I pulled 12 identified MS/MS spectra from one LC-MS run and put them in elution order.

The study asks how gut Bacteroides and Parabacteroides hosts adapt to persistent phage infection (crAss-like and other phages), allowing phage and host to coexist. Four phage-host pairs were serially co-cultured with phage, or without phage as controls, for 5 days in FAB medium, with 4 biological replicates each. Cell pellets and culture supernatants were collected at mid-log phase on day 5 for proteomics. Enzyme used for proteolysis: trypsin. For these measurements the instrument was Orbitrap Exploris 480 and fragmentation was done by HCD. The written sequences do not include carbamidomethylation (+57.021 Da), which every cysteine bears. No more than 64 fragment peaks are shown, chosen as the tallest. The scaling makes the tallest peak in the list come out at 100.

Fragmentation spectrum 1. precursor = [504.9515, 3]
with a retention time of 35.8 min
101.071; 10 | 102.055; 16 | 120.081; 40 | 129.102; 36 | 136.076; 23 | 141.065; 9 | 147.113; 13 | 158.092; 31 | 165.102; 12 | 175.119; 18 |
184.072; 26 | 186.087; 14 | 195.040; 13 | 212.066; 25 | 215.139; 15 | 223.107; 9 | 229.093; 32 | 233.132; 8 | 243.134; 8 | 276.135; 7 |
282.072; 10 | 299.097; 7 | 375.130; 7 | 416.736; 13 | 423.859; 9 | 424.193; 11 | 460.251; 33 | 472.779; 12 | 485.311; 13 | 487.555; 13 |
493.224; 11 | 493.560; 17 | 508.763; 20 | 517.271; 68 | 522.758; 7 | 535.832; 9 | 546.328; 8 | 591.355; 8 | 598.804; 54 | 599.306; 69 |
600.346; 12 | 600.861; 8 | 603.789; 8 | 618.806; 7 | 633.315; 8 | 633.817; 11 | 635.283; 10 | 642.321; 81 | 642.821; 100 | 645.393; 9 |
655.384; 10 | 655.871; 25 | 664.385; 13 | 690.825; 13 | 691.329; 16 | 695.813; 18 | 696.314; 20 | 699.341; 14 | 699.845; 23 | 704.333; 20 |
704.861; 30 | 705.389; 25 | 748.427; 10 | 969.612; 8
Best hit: NAQETPVKVGDKVK
ID confidence: 0.90
Not ruled out: n/a
Annotation: 101.071 [imm. Q], 102.055 [imm. E], 129.102 [y1-H2O+], 147.113 [y1+], 158.092 [a2+], 186.087 [b2+], 485.311 [y9++], 535.832 [y10++], 546.328 [y5+], 591.355 [y11-H2O++], 600.346 [y11++], 645.393 [y6+], 655.384 [y12-H2O++], 655.871 [y12-NH3++], 664.385 [y12++], 969.612 [y9+]

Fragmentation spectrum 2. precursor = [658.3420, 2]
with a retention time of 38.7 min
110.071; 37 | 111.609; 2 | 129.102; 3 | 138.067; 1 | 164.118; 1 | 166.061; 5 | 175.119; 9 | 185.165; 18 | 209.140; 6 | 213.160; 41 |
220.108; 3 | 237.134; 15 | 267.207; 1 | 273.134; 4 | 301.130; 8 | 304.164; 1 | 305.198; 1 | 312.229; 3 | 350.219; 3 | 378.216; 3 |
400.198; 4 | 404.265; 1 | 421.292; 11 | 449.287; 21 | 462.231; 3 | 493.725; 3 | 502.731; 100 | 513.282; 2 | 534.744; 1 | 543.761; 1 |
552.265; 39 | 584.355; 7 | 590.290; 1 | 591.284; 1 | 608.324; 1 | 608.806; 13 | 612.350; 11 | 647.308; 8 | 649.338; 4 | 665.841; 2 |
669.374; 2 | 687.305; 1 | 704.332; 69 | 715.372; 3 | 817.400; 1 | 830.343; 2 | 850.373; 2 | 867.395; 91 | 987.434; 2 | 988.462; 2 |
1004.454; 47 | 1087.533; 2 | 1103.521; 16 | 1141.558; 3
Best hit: VLVHYGGQSAER
ID confidence: 0.99
Not ruled out: n/a
Annotation: 110.071 [imm. H], 175.119 [y1+], 185.165 [a2+], 209.140 [internal VH-CO], 213.160 [b2+], 237.134 [internal VH], 273.134 [internal HY-CO], 301.130 [internal HY], 304.164 [y2+], 312.229 [b3+], 350.219 [internal LVH], 400.198 [internal VHY], 421.292 [a4+], 449.287 [b4+], 462.231 [y4+], 493.725 [y9-H2O++], 502.731 [y9++], 513.282 [internal LVHY], 552.265 [y10++], 584.355 [a5+], 590.290 [y5+], 608.806 [y11++], 612.350 [b5+], 647.308 [y6+], 649.338 [precursor-H2O++], 669.374 [b6+], 687.305 [y7-NH3+], 704.332 [y7+], 850.373 [y8-NH3+], 867.395 [y8+], 987.434 [y9-NH3+], 1004.454 [y9+], 1103.521 [y10+], 1141.558 [b11+]

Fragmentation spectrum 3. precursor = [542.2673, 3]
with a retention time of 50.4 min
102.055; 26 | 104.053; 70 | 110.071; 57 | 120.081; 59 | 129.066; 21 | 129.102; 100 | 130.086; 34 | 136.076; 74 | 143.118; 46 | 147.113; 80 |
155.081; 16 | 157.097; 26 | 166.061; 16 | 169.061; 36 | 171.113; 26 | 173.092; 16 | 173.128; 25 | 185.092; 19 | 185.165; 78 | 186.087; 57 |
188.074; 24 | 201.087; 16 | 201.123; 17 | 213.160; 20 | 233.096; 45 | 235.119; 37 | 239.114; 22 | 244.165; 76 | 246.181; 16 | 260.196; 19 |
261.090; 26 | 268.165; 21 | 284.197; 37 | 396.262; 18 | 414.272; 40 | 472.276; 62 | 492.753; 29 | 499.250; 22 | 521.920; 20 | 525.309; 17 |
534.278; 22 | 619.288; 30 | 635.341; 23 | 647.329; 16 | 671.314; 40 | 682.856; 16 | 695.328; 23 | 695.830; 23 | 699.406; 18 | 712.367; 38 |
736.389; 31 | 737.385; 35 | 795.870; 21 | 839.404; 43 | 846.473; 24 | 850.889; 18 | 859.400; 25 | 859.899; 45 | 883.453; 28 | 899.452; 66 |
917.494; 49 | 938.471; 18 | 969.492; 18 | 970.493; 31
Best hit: MEAENDSTYIKVPK
ID confidence: 0.90
Not ruled out: n/a
Annotation: 102.055 [imm. E], 104.053 [imm. M], 129.102 [y1-H2O+], 130.086 [y1-NH3+], 136.076 [imm. Y], 147.113 [y1+], 233.096 [a2+], 244.165 [y2+], 261.090 [b2+], 284.197 [y5-NH3++], 682.856 [y12++]

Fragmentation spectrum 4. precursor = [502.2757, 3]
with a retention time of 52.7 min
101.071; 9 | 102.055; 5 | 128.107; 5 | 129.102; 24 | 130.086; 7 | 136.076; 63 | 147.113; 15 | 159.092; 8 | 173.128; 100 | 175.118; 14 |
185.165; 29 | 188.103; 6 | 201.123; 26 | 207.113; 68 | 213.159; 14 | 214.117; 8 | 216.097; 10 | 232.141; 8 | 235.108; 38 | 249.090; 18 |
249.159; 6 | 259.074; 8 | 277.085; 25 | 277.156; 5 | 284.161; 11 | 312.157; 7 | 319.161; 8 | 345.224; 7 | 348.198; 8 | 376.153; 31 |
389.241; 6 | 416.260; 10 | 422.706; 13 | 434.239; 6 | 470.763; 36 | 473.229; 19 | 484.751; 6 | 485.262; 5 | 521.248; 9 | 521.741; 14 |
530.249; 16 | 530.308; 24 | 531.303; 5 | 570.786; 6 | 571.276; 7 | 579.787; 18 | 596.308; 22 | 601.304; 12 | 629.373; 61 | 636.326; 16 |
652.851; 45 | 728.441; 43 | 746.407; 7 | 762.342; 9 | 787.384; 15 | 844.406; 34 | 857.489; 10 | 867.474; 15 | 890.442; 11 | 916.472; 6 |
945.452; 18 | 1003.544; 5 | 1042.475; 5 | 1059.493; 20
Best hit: TVLSTIKEEDIEK
ID confidence: 0.99
Not ruled out: n/a
Annotation: 102.055 [imm. E], 129.102 [y1-H2O+], 130.086 [y1-NH3+], 147.113 [y1+], 173.128 [a2+], 201.123 [b2+], 389.241 [y3+], 596.308 [y10++], 652.851 [y11++], 762.342 [y6+], 890.442 [y7+], 1003.544 [y8+]
Probably mixed in: M[Oxidation]EVVNALGR, charge 2, m/z 502.76; its peaks: 175.118 [y1+], 232.141 [y2+], 277.085 [b2+], 345.224 [y3+], 376.153 [b3+], 416.260 [y4+], 530.308 [y5+], 629.373 [y6+], 728.441 [y7+], 857.489 [y8+]

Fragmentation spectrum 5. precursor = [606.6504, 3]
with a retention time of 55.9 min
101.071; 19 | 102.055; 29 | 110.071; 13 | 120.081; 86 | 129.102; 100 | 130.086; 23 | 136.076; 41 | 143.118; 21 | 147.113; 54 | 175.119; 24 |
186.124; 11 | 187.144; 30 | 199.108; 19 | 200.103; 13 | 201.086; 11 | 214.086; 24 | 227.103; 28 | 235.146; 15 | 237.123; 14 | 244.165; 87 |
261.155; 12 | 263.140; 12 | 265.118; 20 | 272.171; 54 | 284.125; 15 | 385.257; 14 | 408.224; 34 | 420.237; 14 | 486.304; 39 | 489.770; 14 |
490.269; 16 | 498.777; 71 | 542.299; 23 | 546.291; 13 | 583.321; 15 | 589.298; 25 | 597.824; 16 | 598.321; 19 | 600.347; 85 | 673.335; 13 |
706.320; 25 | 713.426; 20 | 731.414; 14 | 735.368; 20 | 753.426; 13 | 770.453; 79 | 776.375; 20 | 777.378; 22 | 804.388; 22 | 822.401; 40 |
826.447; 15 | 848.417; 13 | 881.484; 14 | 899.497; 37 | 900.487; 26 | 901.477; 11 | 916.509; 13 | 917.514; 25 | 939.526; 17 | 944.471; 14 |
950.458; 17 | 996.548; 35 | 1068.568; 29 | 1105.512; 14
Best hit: AGKYSVESPEGLNTIPR
ID confidence: 0.99
Not ruled out: n/a
Annotation: 101.071 [a2+], 102.055 [imm. E], 120.081 [b3-H2O++], 136.076 [imm. Y], 175.119 [y1+], 186.124 [internal GK], 199.108 [internal PE-CO], 227.103 [internal PE], 272.171 [y2+], 284.125 [internal PEG], 385.257 [y3+], 486.304 [y4+], 489.770 [y9-H2O++], 490.269 [y9-NH3++], 498.777 [y9++], 542.299 [y10++], 583.321 [y5-NH3+], 589.298 [b6-NH3+], 600.347 [y5+], 713.426 [y6+], 735.368 [b7+], 753.426 [y7-NH3+], 770.453 [y7+], 804.388 [b8-H2O+], 822.401 [b8+], 881.484 [y8-H2O+], 899.497 [y8+], 996.548 [y9+], 1105.512 [b11+]

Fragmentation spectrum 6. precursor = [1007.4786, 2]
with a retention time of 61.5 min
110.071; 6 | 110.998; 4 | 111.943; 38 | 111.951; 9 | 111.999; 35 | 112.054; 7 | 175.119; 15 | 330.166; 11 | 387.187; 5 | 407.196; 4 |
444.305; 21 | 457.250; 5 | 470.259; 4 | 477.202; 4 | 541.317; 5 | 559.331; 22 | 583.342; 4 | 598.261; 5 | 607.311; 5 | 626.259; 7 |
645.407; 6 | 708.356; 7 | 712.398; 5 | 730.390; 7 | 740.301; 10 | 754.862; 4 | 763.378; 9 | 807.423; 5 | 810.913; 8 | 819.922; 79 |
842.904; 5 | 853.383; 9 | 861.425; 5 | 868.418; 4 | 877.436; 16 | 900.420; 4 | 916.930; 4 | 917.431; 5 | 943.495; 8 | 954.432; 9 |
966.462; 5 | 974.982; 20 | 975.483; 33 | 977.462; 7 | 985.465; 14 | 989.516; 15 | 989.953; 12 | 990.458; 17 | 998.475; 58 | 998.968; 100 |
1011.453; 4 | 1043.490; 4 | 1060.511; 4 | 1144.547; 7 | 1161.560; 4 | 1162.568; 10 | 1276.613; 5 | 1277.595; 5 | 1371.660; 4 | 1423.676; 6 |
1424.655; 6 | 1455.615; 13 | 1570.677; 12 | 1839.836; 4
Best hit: MEDLHNLTGPMTDDRIR
ID confidence: 0.99
Not ruled out: n/a
Annotation: 110.071 [imm. H], 175.119 [y1+], 444.305 [y3+], 541.317 [y4-H2O+], 559.331 [y4+], 598.261 [a5+], 626.259 [b5+], 740.301 [b6+], 754.862 [y13-NH3++], 763.378 [y13++], 810.913 [y14-H2O++], 819.922 [y14++], 853.383 [b7+], 877.436 [y15++], 954.432 [b8+], 998.475 [precursor-H2O++], 998.968 [precursor-NH3++], 1011.453 [b9+], 1043.490 [y9-NH3+], 1060.511 [y9+], 1144.547 [y10-NH3+], 1161.560 [y10+], 1371.660 [y12-NH3+], 1455.615 [b13+], 1839.836 [b16+]

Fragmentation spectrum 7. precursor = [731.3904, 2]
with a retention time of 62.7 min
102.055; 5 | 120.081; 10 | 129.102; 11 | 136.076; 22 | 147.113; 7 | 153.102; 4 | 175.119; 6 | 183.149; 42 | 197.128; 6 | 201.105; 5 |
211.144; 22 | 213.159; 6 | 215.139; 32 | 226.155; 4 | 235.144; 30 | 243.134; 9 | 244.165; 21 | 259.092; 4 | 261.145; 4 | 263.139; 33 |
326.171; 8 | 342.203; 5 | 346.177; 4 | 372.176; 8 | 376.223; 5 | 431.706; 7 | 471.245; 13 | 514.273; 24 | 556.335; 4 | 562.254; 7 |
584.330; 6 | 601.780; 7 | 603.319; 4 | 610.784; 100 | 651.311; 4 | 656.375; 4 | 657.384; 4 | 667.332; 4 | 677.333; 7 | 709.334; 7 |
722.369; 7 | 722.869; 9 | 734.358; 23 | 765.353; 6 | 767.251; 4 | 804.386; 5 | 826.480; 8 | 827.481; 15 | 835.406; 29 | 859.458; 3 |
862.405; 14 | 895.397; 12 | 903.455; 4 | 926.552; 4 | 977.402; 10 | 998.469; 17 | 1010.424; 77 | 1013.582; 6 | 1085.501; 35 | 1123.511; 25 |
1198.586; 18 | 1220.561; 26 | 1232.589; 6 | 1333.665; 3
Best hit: KPIEYDIPVMEK
ID confidence: 0.90
Not ruled out: n/a
Annotation: 102.055 [imm. E], 129.102 [y1-H2O+], 136.076 [imm. Y], 147.113 [y1+], 226.155 [b2+], 603.319 [y5+], 667.332 [y11++], 722.369 [precursor-H2O++], 722.869 [precursor-NH3++], 859.458 [b7+], 1333.665 [y11+]
Probably mixed in: VYLSYTGYPGGQR, charge 2, m/z 730.86; its peaks: 175.119 [y1+], 263.139 [b2+], 376.223 [b3+], 514.273 [y5+], 677.333 [y6+], 734.358 [y7+], 835.406 [y8+], 998.469 [y9+], 1085.501 [y10+], 1198.586 [y11+]

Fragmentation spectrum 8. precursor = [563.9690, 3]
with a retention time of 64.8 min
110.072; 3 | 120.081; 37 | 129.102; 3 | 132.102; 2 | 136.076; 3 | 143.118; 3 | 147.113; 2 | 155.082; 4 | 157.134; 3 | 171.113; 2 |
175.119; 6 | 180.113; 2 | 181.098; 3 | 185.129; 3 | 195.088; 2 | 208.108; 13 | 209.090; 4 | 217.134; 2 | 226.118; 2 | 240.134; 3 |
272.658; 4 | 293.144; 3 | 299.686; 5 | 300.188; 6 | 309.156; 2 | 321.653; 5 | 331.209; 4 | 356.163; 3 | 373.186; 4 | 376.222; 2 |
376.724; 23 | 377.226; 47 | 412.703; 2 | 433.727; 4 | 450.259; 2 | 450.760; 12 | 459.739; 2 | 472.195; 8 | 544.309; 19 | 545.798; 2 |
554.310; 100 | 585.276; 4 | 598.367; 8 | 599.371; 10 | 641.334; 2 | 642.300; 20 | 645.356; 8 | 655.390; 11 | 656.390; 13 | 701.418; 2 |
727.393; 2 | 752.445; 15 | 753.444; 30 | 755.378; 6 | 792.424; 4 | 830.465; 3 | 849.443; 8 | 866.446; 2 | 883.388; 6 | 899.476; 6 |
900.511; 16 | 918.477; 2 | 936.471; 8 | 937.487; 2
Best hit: EAPLNVISPQSIEHR
ID confidence: 0.90
Not ruled out: n/a
Annotation: 110.072 [imm. H], 175.119 [y1+], 433.727 [y7++], 641.334 [y5+], 866.446 [y7+]
Probably mixed in: HGYNIGLSGFTPAGTAK, charge 3, m/z 564.29; its peaks: 147.113 [y1+], 195.088 [b2+], 472.195 [b4+], 544.309 [y6+], 585.276 [b5+], 642.300 [b6+], 645.356 [y7+], 755.378 [b7+], 792.424 [y8+], 849.443 [y9+], 936.471 [y10+]

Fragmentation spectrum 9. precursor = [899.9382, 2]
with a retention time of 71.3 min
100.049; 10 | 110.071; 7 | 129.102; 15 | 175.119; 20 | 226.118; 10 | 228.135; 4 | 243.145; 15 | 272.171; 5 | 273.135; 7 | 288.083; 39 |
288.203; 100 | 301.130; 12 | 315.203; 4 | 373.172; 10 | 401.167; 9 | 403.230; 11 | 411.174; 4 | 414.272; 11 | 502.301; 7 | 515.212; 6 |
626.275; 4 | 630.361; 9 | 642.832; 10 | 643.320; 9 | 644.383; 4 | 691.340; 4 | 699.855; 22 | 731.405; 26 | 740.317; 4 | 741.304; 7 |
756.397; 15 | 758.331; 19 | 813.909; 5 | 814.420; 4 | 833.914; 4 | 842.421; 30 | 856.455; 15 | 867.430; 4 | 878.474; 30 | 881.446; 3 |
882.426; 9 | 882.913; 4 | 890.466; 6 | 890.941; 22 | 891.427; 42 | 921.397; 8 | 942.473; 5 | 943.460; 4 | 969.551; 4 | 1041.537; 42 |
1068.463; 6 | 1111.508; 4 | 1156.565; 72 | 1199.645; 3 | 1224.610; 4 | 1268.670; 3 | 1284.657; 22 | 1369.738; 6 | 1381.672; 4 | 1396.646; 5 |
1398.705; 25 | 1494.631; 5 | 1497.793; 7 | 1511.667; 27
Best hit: DGDINKDYFTQVDIR
ID confidence: 0.99
Not ruled out: n/a
Annotation: 175.119 [y1+], 228.135 [internal IN], 243.145 [internal NK], 288.083 [b3+], 288.203 [y2+], 373.172 [a4+], 401.167 [b4+], 403.230 [y3+], 502.301 [y4+], 515.212 [b5+], 626.275 [b6-NH3+], 630.361 [y5+], 642.832 [y10++], 691.340 [y11-NH3++], 699.855 [y11++], 731.405 [y6+], 740.317 [b7-H2O+], 741.304 [b7-NH3+], 756.397 [y12++], 758.331 [b7+], 813.909 [y13++], 833.914 [y14-NH3++], 842.421 [y14++], 878.474 [y7+], 891.427 [precursor-NH3++], 921.397 [b8+], 1041.537 [y8+], 1068.463 [b9+], 1156.565 [y9+], 1284.657 [y10+], 1381.672 [y11-NH3+], 1396.646 [b12+], 1398.705 [y11+], 1494.631 [b13-NH3+], 1511.667 [b13+]

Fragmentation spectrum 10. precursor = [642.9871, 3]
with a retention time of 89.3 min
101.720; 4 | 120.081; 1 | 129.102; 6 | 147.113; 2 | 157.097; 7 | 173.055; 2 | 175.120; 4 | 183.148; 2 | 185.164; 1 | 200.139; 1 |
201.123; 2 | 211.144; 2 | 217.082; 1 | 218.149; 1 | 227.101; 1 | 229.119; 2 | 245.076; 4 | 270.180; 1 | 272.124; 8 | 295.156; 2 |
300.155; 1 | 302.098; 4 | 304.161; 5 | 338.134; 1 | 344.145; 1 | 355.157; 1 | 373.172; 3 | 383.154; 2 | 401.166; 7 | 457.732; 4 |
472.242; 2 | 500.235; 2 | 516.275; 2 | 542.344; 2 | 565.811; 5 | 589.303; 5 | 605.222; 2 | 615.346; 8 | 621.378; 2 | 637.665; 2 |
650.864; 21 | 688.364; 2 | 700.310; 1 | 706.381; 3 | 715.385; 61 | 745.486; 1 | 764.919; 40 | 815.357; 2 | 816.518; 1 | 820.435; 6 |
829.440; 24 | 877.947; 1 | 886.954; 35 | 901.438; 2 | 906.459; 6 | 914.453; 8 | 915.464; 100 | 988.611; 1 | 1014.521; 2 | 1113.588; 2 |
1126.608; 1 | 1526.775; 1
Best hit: M[Oxidation]DNDIPLVVPEVNAADAK
ID confidence: 0.90
Not ruled out: n/a
Annotation: 129.102 [y1-H2O+], 147.113 [y1+], 200.139 [y2-H2O+], 201.123 [y2-NH3+], 218.149 [y2+], 295.156 [y6++], 457.732 [y9++], 589.303 [y6+], 605.222 [b5+], 688.364 [y7+], 815.357 [b7+], 914.453 [y9+]

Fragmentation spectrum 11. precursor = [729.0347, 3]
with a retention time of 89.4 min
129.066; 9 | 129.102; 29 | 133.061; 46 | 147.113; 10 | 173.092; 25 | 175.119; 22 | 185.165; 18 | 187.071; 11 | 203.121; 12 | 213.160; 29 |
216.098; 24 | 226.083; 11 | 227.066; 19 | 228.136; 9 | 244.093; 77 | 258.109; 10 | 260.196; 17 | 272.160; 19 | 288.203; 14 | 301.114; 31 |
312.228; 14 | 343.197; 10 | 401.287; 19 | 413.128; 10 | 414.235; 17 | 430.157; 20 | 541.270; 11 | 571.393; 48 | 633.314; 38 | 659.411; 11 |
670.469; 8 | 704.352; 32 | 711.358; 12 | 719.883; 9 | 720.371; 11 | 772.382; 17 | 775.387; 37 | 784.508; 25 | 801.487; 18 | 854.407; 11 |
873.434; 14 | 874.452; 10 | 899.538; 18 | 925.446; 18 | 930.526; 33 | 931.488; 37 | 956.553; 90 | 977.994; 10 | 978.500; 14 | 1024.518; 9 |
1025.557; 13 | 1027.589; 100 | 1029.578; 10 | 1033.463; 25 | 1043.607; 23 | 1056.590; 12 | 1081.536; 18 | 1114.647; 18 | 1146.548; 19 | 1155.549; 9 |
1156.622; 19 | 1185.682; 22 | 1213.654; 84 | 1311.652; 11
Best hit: VMPPCLVTGEAVGVAAGQICR
ID confidence: 0.90
Not ruled out: n/a
Annotation: 175.119 [y1+], 203.121 [a2+], 633.314 [y5+], 704.352 [y6+], 775.387 [y7+], 874.452 [y8+], 977.994 [y19++], 978.500 [y19++ isotope], 1155.549 [b11+], 1311.652 [b13+]
Probably mixed in: TAVAAIEAAGGSVVKL, charge 2, m/z 728.92; its peaks: 173.092 [b2+], 260.196 [y2+], 272.160 [b3+], 343.197 [b4+], 414.235 [b5+], 659.411 [y7+], 801.487 [y9+], 930.526 [y10+], 1043.607 [y11+], 1114.647 [y12+], 1185.682 [y13+]

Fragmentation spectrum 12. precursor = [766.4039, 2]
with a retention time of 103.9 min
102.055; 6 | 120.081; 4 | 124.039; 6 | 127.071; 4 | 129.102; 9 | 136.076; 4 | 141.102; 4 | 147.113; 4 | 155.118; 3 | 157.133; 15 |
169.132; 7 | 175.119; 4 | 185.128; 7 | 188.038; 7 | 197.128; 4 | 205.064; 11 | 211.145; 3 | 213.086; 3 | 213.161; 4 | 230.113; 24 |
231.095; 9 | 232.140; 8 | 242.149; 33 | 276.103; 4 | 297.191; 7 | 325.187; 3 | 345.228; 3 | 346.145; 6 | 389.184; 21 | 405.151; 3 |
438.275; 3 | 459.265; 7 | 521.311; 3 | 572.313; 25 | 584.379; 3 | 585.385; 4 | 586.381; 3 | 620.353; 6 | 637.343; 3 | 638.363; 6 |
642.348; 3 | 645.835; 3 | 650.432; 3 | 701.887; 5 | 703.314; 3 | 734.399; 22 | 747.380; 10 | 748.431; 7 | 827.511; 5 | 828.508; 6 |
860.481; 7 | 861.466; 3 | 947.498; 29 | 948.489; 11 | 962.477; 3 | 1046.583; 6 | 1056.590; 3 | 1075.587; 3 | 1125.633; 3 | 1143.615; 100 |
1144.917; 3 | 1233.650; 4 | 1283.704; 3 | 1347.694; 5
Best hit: AIGM[Oxidation]PVSICELIGR
ID confidence: 0.99
Not ruled out: n/a
Annotation: 102.055 [imm. E], 157.133 [a2+], 169.132 [internal PV-CO], 175.119 [y1+], 185.128 [b2+], 197.128 [internal PV], 205.064 [internal GM[Oxidation]], 232.140 [y2+], 242.149 [b3+], 325.187 [b4-CH4SO+], 345.228 [y3+], 389.184 [b4+], 521.311 [b6-CH4SO+], 572.313 [y10++], 645.835 [y11++], 734.399 [precursor-CH4SO++], 747.380 [y6+], 860.481 [y7+], 947.498 [y8+], 1046.583 [y9+], 1143.615 [y10+], 1347.694 [y12+]